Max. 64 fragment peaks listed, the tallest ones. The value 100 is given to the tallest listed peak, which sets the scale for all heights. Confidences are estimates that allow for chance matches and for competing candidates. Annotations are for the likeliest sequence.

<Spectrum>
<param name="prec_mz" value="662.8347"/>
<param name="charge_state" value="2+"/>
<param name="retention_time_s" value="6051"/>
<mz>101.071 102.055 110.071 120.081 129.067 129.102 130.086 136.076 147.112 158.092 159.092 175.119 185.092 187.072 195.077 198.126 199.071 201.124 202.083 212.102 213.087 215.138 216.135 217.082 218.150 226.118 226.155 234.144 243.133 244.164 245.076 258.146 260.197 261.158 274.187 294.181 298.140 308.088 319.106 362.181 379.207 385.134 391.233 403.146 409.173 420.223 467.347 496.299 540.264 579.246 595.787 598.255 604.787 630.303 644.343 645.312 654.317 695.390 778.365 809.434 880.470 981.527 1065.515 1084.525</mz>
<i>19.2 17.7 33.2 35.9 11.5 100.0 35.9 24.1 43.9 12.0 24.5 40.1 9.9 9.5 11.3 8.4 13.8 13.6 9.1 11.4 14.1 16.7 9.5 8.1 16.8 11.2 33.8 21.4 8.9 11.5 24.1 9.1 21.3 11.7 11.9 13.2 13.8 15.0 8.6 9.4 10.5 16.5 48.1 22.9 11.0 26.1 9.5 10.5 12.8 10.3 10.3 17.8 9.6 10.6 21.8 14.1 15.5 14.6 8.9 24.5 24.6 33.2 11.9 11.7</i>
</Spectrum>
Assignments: y1 +R (175.119) | y4 +HAL (496.299) | y6 +AQ (695.390) | y7 +N (809.434) | y8 +A (880.470) | y9 +T (981.527) | b2 +ED (245.076) | y1-NH3 (158.092) | a1 (102.055) | a2 (217.082) | p-NH3++ (654.317) | imm. Q (101.071) | imm. H (110.071)
Suggested sequence: EDVTANAQHALR, confident
PTMs: none; Calculated mass: 1323.6531 Da; Error: +1.3 ppm; Matched intensity: 23%; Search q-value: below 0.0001; Source protein: Zinc finger RNA-binding protein (zfr2, A0A8M2B8G8); Taxon: Danio rerio; Neutral mass: 1323.655 Da

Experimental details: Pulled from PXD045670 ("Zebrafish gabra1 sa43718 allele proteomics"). Sample source (organism): Danio rerio. Recorded for this sample: material: whole brain homogenate. The proteins were cleaved with trypsin. The peptides were measured on Q Exactive.